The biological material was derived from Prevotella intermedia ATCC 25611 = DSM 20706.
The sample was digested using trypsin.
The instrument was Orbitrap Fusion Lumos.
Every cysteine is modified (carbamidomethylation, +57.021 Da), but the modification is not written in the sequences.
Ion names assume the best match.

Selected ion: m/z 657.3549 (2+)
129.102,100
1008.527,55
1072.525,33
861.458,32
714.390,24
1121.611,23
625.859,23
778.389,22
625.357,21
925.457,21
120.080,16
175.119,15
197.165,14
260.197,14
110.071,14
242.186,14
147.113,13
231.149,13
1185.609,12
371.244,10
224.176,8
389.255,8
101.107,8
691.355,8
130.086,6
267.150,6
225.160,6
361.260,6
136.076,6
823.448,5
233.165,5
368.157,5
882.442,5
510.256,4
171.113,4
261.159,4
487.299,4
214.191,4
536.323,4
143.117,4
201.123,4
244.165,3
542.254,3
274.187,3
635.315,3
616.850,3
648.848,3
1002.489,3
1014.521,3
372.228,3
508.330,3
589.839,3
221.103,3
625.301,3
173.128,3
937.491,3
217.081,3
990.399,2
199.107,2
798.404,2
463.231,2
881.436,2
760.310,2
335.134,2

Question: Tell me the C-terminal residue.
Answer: Arginine, i.e. R.

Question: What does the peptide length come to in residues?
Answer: Residue count: 11.

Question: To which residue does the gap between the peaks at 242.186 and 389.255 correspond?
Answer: The gap equals 147.069 and corresponds to phenylalanine (F), which has a residue mass of 147.068.

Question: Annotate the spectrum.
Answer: y(1) +R = 175.119 | y(2) +V = 274.187 | y(4) +NV = 487.299 | y(6) +GM[Oxidation] = 691.355 | y(7) +S = 778.389 | y(8) +F = 925.457 | y(8)++ = 463.231 | y(9) +F = 1072.525 | y(10) +L = 1185.609 | b(2) +KL = 242.186 | b(3) +F = 389.255 | b(4) +F = 536.323 | y(7)-CH4SO = 714.390 | y(8)-CH4SO = 861.458 | y(9)-CH4SO = 1008.527 | y(10)-CH4SO = 1121.611 | b(2)-H2O = 224.176 | b(2)-NH3 = 225.160 | b(3)-H2O = 371.244 | b(3)-NH3 = 372.228 | a(1) = 101.107 | a(2) = 214.191 | a(3) = 361.260 | a(4) = 508.330 | precursor-CH4SO++ = 625.357 | precursor-NH3++ = 648.848 | immonium F = 120.080 | precursor-CH4SO++ isotope = 625.859

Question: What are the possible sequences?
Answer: KLFFSGM[Oxidation]NVVR, probability 0.99